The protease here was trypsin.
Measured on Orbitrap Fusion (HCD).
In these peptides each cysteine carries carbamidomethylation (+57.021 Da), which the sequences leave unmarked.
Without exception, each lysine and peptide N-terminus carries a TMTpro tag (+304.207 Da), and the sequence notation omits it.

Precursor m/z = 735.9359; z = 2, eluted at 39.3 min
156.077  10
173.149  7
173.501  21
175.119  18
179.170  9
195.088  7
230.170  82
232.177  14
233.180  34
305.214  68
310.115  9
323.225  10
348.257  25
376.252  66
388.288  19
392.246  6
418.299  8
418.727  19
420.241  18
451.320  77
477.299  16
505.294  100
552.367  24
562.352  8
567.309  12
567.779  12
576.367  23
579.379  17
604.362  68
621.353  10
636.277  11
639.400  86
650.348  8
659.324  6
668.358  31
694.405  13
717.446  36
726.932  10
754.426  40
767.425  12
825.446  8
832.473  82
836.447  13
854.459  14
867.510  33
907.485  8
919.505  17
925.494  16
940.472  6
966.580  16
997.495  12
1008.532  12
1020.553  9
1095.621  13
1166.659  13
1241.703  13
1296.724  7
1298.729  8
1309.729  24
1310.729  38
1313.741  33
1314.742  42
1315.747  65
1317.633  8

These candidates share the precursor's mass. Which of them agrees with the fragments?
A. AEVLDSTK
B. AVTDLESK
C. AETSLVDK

A (AEVLDSTK).

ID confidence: near certain
Peaks accounted for:
505.294: b2
639.400: y3
832.473: b5
451.320: y1
604.362: b3
305.214: cleaved tag
376.252: b1
754.426: y4
717.446: b4
867.510: y5
348.257: a1
552.367: y2
576.367: a3
919.505: b6
477.299: a2
966.580: y6
1095.621: y7
726.932: parent-H2O 2+
1020.553: b7